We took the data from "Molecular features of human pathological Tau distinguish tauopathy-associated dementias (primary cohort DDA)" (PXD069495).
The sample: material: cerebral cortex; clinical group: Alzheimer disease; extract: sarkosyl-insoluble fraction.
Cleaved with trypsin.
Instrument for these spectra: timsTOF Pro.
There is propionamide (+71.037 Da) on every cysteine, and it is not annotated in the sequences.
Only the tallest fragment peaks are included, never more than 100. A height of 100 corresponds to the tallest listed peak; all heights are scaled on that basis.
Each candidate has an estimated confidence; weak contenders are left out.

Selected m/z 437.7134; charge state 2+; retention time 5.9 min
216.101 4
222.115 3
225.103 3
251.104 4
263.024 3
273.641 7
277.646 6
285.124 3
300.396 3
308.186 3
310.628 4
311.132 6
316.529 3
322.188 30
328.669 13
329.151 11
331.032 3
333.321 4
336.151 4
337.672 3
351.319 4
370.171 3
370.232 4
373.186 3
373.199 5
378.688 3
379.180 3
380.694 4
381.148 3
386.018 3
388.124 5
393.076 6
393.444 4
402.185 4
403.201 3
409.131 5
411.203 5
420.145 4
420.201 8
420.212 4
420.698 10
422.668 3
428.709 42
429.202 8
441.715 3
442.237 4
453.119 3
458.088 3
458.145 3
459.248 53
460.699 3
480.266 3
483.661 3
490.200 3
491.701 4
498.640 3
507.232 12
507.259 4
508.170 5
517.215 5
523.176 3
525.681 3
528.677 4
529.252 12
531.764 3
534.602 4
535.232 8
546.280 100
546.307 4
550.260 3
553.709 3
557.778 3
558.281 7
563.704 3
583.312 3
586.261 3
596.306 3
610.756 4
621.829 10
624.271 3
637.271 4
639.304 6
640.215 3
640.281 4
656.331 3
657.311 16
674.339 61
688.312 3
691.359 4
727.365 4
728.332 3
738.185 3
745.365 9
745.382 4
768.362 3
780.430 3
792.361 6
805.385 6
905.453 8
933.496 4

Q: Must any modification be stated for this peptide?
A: Modifications to report: none.

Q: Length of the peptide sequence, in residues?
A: Its length is 7 residues.

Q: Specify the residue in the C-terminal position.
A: Arginine, R.

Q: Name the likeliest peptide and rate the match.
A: EAQSHFR
Estimated probability: 0.95

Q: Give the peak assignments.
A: 546.280: y4; 674.339: y5; 459.248: y3; 428.709: precursor-H2O^2; 322.188: y2; 657.311: y5-NH3; 328.669: y5-H2O^2; 529.252: y4-NH3; 329.151: b3; 429.202: precursor-NH3^2; 535.232: b5-H2O; 273.641: y4^2; 311.132: b3-H2O; 727.365: y6-H2O; 745.382: y6; 216.101: internal QS; 656.331: y5-H2O; 373.186: y6^2; 337.672: y5^2